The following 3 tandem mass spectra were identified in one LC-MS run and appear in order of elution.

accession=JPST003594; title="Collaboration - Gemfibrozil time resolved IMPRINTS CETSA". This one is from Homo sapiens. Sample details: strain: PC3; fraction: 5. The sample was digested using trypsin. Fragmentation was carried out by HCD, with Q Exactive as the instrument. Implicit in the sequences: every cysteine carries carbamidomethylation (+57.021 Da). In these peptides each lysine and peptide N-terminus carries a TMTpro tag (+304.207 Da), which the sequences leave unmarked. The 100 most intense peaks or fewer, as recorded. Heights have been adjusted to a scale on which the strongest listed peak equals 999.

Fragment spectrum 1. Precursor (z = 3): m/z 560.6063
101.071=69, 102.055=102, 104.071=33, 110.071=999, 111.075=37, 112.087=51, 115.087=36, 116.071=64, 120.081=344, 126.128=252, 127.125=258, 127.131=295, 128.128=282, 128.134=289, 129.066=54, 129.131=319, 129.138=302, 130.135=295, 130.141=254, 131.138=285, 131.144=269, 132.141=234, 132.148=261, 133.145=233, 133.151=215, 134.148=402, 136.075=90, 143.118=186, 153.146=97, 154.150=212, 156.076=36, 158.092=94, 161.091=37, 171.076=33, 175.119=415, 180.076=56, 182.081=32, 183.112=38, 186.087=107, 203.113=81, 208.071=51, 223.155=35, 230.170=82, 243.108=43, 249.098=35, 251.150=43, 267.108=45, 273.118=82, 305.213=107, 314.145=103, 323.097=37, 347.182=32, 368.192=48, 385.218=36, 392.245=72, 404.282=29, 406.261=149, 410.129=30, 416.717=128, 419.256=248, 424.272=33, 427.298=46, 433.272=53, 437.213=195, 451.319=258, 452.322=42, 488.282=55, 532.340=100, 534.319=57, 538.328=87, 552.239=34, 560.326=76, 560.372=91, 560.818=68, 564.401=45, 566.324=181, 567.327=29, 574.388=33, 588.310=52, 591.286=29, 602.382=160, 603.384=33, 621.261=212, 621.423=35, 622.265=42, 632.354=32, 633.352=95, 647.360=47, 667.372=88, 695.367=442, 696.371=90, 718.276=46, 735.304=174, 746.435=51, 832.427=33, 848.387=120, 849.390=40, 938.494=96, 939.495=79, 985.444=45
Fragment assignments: 175.119 (y1 +R), 437.213 (y3 +FD), 552.239 (y4 +D), 621.261 (y5 +S(-18.01)), 735.304 (y6 +N), 848.387 (y7 +L), 985.444 (y8 +H), 419.256 (b1 +N), 566.324 (b2 +F), 695.367 (b3 +E), 832.427 (b4 +H), 416.717 (b4++), 158.092 (y1-NH3), 273.118 (y2-NH3), 718.276 (y6-NH3), 538.328 (a2), 667.372 (a3), 223.155 (int HL-CO), 249.098 (int EH-H2O), 251.150 (int HL), 267.108 (int EH), 102.055 (immonium E), 110.071 (immonium H), 112.087 (immonium R-NH3), 120.081 (immonium F), 305.213 (cleaved tag), 126.128 (tag reporter), 127.125 (tag reporter), 127.131 (tag reporter), 128.128 (tag reporter), 128.134 (tag reporter), 129.131 (tag reporter), 129.138 (tag reporter), 130.135 (tag reporter), 130.141 (tag reporter), 131.138 (tag reporter), 131.144 (tag reporter), 132.141 (tag reporter), 132.148 (tag reporter), 133.145 (tag reporter), 133.151 (tag reporter), 134.148 (tag reporter), 111.075 (immonium H M+1), 567.327 (b2 M+1), 622.265 (y5 M+1), 696.371 (b3 M+1), 849.390 (y7 M+1)
Interpretation: NFEHLNS(-18.01)DFDR
How sure: fairly confident, 85%
Lower-ranked matches: NFEHLNSD(-18.01)FDR [doubtful, 5%]
The site of the modification is ambiguous.
Elemental formula: C68[13C]7H107N19[15N]2O23 | Cleavages seen: 9 of 10 | Neutral mass: 1678.797 Da | Residues the ladder does not order: F9-D10

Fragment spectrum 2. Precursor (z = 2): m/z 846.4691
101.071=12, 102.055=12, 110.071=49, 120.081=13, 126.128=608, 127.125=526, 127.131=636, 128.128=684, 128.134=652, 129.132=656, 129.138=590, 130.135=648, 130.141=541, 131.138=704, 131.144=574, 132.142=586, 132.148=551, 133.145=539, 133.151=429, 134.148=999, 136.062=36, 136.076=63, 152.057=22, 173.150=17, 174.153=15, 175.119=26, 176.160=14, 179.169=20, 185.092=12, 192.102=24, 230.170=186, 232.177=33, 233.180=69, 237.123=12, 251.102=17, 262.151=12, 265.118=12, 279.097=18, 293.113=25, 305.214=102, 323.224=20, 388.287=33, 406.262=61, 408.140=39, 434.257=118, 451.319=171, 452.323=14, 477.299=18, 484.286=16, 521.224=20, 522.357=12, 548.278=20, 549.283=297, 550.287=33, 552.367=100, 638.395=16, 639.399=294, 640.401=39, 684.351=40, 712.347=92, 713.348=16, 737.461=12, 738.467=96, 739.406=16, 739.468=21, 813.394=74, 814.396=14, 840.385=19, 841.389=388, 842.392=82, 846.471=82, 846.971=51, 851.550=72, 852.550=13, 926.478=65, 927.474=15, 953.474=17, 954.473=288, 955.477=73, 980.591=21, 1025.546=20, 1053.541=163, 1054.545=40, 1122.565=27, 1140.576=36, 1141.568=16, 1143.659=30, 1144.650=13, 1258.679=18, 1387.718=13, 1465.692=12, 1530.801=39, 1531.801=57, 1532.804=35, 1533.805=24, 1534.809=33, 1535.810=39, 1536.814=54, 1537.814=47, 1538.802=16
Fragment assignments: 451.319 (y1 +K), 552.367 (y2 +T), 639.399 (y3 +S), 738.467 (y4 +V), 851.550 (y5 +L), 980.591 (y6 +E), 1143.659 (y7 +Y), 1258.679 (y8 +D), 434.257 (b1 +E), 549.283 (b2 +D), 712.347 (b3 +Y), 841.389 (b4 +E), 954.473 (b5 +L), 1053.541 (b6 +V), 1140.576 (b7 +S), 1122.565 (b7-H2O), 406.262 (a1), 684.351 (a3), 813.394 (a4), 926.478 (a5), 1025.546 (a6), 846.471 (precursor++), 251.102 (int DY-CO), 265.118 (int YE-CO), 279.097 (int DY), 293.113 (int YE), 408.140 (int DYE), 521.224 (int DYEL), 102.055 (immonium E), 136.076 (immonium Y), 305.214 (cleaved tag), 126.128 (tag reporter), 127.125 (tag reporter), 127.131 (tag reporter), 128.128 (tag reporter), 128.134 (tag reporter), 129.132 (tag reporter), 129.138 (tag reporter), 130.135 (tag reporter), 130.141 (tag reporter), 131.138 (tag reporter), 131.144 (tag reporter), 132.142 (tag reporter), 132.148 (tag reporter), 133.145 (tag reporter), 133.151 (tag reporter), 134.148 (tag reporter), 452.323 (y1 M+1), 550.287 (b2 M+1), 640.401 (y3 M+1), 713.348 (b3 M+1), 739.468 (y4 M+1), 814.396 (a4 M+1), 842.392 (b4 M+1), 846.971 (precursor++ M+1), 852.550 (y5 M+1), 927.474 (a5 M+1), 955.477 (b5 M+1), 1054.545 (b6 M+1)
Interpretation: EDYELVSTK
How sure: confident, 99%
Elemental formula: C63[13C]14H124N12[15N]4O25 | Cleavages seen: 8 of 8 | Neutral mass: 1690.924 Da | Residues the ladder does not order: none

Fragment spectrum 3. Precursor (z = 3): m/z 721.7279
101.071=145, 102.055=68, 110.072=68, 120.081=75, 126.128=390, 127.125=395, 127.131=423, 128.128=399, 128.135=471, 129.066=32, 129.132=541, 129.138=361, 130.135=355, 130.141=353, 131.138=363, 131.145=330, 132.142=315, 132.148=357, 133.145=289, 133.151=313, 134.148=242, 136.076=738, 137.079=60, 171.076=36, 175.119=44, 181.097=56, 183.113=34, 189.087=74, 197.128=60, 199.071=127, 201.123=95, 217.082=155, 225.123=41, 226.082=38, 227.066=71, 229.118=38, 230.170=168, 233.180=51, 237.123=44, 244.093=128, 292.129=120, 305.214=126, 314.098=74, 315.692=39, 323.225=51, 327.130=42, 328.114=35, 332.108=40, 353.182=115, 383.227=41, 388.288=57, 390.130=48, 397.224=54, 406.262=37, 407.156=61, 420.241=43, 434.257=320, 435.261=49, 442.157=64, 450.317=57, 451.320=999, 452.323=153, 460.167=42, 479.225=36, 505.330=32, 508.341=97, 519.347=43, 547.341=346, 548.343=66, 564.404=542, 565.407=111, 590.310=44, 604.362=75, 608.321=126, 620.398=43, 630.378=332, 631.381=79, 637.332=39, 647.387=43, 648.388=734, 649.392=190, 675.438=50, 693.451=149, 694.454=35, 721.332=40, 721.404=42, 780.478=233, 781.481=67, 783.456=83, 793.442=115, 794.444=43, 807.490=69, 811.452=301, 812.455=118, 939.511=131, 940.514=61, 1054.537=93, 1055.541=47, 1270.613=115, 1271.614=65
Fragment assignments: 451.320 (y1 +K), 564.404 (y2 +I), 693.451 (y3 +E), 780.478 (y4 +S), 434.257 (b1 +E), 547.341 (b2 +L), 648.388 (b3 +T), 811.452 (b4 +Y), 939.511 (b5 +Q), 1054.537 (b6 +N(+0.98)), 1270.613 (b8 +TD), 675.438 (y3-H2O), 630.378 (b3-H2O), 793.442 (b4-H2O), 406.262 (a1), 519.347 (a2), 620.398 (a3), 783.456 (a4), 183.113 (int LS-H2O), 189.087 (int N(+0.98)T-CO), 199.071 (int N(+0.98)T-H2O), 201.123 (int LS), 217.082 (int N(+0.98)T), 229.118 (int DL), 244.093 (int QN(+0.98)), 292.129 (int YQ), 314.098 (int N(+0.98)TD-H2O), 332.108 (int N(+0.98)TD), 407.156 (int YQN(+0.98)), 460.167 (int QN(+0.98)TD), 101.071 (immonium Q), 102.055 (immonium E), 136.076 (immonium Y), 305.214 (cleaved tag), 126.128 (tag reporter), 127.125 (tag reporter), 127.131 (tag reporter), 128.128 (tag reporter), 128.135 (tag reporter), 129.132 (tag reporter), 129.138 (tag reporter), 130.135 (tag reporter), 130.141 (tag reporter), 131.138 (tag reporter), 131.145 (tag reporter), 132.142 (tag reporter), 132.148 (tag reporter), 133.145 (tag reporter), 133.151 (tag reporter), 134.148 (tag reporter), 137.079 (immonium Y M+1), 435.261 (b1 M+1), 452.323 (y1 M+1), 548.343 (b2 M+1), 565.407 (y2 M+1), 631.381 (b3-H2O M+1), 649.392 (b3 M+1), 694.454 (y3 M+1), 781.481 (y4 M+1), 794.444 (b4-H2O M+1), 812.455 (b4 M+1), 940.514 (b5 M+1), 1055.541 (b6 M+1), 1271.614 (b8 M+1)
Interpretation: ELTYQN(+0.98)TDLSEIK
How sure: confident, 99%
Elemental formula: C83[13C]14H157N17[15N]4O33 | Cleavages seen: 11 of 12 | Neutral mass: 2162.162 Da | Residues the ladder does not order: T7-D8